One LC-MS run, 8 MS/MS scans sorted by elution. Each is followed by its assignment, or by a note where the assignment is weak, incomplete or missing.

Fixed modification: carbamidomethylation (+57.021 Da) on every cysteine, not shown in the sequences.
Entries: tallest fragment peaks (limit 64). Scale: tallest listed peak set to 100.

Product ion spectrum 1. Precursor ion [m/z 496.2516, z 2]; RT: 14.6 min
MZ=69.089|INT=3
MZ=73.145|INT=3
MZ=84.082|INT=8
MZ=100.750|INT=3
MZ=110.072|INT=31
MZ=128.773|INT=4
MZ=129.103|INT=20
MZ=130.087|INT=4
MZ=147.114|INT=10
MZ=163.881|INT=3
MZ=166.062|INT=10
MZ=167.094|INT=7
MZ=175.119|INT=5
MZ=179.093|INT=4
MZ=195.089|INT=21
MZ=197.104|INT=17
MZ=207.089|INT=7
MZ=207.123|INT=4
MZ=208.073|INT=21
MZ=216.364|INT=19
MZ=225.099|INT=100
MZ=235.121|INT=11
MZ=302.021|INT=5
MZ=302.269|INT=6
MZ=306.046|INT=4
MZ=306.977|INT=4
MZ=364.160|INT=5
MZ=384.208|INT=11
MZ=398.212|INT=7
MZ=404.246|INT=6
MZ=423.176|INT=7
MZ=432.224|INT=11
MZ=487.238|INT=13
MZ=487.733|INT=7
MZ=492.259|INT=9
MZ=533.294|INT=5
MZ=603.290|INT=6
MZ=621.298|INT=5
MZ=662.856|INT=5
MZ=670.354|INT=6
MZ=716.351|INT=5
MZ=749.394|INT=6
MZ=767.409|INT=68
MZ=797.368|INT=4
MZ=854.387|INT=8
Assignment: SHPHEKEK (prob. 95%)
Mods: none | Protein match: Uncharacterized protein (Esi_0079_0059, D7G6N7) | Protein positions: 62-69 | Protein's organism: Ectocarpus siliculosus
Labelled peaks:
84.082 K-NH3 immonium
110.072 H immonium
129.103 y1-H2O
130.087 y1-NH3
147.114 y1
197.104 a2
207.089 b2-H2O
207.123 internal-HP-CO
225.099 b2
235.121 internal-HP
364.160 internal-PHE
384.208 y6²⁺
492.259 internal-PHEK
533.294 y4
621.298 internal-PHEKE
670.354 y5
716.351 b6
749.394 y6-H2O
767.409 y6

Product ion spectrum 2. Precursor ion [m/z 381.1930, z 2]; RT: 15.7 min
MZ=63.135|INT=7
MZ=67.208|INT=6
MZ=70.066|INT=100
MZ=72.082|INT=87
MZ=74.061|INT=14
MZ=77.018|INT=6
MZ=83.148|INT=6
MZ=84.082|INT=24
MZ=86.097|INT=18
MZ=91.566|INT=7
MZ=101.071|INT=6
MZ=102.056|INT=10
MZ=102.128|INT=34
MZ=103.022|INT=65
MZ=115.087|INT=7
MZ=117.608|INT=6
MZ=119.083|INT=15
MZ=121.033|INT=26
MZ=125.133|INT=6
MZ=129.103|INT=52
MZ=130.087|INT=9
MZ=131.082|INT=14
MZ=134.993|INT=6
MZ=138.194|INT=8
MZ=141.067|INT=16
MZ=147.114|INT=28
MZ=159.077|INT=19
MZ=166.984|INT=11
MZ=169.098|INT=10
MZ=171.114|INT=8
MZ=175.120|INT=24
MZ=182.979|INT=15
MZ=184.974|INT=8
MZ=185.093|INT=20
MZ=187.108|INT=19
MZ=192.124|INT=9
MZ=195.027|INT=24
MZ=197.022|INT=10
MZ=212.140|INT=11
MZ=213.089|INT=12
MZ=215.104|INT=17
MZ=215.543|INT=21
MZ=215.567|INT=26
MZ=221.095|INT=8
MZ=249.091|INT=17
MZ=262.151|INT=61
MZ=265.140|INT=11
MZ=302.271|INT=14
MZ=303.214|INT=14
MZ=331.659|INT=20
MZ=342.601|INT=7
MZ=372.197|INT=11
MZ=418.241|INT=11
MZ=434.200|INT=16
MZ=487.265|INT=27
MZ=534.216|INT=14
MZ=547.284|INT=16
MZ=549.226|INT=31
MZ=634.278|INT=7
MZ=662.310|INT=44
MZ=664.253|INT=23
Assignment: unknown

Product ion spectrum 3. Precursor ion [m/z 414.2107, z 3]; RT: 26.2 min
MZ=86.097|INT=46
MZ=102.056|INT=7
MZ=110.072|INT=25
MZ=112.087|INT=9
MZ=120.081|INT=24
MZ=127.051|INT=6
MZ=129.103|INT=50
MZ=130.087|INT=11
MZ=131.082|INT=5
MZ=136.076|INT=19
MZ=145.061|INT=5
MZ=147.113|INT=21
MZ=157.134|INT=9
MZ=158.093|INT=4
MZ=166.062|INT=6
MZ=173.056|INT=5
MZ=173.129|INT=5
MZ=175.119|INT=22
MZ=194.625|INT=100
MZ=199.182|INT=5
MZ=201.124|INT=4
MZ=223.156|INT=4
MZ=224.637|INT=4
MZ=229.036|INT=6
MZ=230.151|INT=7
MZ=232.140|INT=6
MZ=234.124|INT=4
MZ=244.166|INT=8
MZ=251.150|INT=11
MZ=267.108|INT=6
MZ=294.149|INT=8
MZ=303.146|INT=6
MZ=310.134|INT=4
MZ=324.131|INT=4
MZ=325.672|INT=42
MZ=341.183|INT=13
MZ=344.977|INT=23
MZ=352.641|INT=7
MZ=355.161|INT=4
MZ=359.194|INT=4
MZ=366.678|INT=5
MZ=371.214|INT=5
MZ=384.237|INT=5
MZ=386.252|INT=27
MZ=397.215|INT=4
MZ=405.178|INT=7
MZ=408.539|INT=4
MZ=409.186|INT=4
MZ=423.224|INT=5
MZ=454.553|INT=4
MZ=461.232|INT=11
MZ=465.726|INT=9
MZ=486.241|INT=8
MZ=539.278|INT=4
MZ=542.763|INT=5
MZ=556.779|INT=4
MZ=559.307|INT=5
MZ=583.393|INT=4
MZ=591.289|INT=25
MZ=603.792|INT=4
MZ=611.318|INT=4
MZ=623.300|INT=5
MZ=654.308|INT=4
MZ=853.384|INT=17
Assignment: YRGVDFDGRR (prob. 90%)
Mods: none | Protein match: Uncharacterized protein (Esi_0035_0149, D7FYY5) | Protein positions: 1176-1185 | Protein's organism: Ectocarpus siliculosus
Labelled peaks:
112.087 R-NH3 immonium
120.081 F immonium
136.076 Y immonium
158.093 y1-NH3
175.119 y1
194.625 y3²⁺
303.146 b2-NH3
325.672 y5²⁺
371.214 y3-NH3
408.539 precursor-NH3³⁺
461.232 y8²⁺
486.241 y4-NH3
539.278 y9²⁺
591.289 b5
853.384 b7

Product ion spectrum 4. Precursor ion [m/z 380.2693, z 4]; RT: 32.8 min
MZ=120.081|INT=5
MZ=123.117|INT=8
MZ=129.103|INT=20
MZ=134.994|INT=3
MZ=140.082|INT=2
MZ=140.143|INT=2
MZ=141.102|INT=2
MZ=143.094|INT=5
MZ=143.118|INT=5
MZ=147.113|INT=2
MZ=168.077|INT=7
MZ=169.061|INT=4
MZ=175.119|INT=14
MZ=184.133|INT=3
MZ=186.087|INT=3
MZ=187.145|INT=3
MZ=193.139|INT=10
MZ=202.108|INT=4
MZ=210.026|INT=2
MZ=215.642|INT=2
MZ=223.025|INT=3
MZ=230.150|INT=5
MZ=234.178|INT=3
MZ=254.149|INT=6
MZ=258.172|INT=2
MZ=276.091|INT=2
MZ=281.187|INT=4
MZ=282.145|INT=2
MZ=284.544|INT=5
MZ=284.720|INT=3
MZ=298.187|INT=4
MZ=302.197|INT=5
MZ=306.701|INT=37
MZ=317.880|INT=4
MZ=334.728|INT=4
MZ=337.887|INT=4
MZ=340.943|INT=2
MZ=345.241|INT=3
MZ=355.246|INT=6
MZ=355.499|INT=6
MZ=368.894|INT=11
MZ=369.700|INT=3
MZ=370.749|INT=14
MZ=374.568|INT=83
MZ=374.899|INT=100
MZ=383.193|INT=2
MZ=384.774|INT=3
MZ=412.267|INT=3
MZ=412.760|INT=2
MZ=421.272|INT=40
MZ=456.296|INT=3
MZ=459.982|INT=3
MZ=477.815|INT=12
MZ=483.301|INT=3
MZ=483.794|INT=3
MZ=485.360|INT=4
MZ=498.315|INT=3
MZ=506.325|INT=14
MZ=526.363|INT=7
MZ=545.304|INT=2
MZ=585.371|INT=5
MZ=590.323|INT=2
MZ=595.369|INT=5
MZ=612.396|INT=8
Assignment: unassigned

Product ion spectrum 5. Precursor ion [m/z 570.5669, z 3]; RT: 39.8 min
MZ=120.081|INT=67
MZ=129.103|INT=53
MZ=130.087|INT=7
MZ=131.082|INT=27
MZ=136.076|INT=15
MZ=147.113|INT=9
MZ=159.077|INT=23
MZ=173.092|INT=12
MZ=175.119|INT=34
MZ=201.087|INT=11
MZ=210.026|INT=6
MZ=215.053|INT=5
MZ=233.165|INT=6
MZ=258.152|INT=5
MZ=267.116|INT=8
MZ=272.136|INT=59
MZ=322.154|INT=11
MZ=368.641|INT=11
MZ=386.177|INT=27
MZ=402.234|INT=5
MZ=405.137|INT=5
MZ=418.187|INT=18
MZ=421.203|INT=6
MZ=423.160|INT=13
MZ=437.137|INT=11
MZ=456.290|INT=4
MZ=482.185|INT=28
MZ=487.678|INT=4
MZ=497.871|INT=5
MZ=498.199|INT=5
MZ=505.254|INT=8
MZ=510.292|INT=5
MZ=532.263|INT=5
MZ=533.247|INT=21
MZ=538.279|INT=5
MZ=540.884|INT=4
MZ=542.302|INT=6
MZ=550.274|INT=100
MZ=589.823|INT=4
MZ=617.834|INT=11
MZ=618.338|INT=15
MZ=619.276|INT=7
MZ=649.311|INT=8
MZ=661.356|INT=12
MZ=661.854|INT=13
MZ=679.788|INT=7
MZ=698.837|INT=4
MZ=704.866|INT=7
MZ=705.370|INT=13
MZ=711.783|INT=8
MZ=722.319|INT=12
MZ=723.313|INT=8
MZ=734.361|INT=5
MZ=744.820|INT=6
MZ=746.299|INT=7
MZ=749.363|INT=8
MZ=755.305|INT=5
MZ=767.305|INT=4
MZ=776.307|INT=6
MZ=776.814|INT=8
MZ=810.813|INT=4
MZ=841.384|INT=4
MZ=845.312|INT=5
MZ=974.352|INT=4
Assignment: no peptide assigned

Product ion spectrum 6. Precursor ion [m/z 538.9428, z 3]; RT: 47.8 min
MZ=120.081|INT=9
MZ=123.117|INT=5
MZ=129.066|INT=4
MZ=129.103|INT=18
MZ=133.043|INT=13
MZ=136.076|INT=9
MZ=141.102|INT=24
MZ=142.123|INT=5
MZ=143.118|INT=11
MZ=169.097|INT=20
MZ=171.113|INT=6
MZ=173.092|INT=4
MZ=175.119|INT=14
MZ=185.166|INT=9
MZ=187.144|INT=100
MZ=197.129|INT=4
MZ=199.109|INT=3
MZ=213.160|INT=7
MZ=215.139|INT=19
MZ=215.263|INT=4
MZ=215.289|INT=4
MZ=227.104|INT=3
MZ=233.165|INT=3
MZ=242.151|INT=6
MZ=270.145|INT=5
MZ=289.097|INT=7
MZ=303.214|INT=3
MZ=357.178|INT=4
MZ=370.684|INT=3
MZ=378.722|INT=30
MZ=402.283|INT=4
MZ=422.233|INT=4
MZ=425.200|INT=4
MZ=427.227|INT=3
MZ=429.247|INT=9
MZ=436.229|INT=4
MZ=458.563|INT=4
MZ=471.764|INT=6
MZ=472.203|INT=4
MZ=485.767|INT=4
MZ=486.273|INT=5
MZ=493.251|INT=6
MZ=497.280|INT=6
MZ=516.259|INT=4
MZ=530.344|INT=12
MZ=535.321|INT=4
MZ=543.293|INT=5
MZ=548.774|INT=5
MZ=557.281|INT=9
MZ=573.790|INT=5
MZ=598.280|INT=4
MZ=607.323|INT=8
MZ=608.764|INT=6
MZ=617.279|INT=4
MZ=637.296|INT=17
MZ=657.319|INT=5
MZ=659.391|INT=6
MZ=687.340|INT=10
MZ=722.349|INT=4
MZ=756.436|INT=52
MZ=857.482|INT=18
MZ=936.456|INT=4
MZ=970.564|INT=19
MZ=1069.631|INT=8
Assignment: QGGEICLTPAAPATTK (prob. 35%); other (prob. 65%)
Labelled peaks:
129.103 y1-H2O
133.043 C(cam) immonium
378.722 y8²⁺
429.247 y9²⁺
516.259 internal-EICL
756.436 y8
857.482 y9
970.564 y10

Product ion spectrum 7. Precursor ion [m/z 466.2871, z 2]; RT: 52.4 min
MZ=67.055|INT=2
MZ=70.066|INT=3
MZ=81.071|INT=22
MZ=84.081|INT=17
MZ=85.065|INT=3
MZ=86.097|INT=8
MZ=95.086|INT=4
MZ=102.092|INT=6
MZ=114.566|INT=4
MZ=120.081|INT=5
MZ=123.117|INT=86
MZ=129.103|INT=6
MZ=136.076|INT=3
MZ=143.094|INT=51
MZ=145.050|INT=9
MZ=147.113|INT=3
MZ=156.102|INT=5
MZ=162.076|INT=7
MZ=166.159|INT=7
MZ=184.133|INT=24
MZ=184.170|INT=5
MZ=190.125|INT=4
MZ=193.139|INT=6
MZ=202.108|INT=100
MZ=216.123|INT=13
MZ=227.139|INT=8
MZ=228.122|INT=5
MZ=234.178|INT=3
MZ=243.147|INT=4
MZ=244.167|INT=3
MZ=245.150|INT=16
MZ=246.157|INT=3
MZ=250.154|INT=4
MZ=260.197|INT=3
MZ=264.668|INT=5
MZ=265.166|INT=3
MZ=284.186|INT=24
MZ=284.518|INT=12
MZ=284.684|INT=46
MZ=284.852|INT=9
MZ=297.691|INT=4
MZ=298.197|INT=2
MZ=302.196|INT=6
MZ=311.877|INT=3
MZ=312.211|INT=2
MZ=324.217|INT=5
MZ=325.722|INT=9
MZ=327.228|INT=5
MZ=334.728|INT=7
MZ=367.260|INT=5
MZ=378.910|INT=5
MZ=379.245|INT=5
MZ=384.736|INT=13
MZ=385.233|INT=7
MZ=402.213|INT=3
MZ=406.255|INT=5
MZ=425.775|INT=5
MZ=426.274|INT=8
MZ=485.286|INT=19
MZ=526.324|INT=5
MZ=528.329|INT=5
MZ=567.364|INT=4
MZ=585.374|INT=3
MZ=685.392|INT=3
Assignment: unidentified

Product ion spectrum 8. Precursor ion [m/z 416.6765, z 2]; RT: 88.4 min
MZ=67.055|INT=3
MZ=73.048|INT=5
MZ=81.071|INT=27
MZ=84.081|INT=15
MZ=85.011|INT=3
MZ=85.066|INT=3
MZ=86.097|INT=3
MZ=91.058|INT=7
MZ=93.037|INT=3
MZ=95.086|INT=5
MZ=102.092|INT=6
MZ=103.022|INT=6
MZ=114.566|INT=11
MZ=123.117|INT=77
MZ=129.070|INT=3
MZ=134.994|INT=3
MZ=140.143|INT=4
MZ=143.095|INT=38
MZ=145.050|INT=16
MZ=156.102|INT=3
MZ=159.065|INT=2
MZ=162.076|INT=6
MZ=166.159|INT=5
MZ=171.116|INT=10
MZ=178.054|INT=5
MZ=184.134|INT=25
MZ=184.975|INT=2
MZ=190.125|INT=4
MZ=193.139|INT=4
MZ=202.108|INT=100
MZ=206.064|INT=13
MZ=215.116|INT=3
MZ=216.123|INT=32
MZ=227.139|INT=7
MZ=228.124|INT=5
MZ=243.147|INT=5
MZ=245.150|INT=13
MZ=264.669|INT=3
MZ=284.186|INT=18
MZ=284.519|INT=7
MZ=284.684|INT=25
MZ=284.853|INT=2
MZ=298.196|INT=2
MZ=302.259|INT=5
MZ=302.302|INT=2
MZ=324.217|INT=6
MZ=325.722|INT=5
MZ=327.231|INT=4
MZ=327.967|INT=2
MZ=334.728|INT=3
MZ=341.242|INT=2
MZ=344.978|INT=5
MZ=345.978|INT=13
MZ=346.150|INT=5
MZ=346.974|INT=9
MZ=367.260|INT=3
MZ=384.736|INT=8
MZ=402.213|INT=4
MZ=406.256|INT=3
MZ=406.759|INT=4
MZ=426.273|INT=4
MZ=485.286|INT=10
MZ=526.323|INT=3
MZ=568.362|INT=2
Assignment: unassigned

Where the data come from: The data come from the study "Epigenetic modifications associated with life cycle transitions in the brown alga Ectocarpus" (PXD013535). The biological material was derived from Ectocarpus siliculosus. The sample: strain: Ec32; material: histones from isolated nuclei; extract: acid-extracted histones, SDS-PAGE gel band, protease digest. Protein cleavage by trypsin. Acquisition details: instrument Q Exactive HF-X, fragmentation HCD.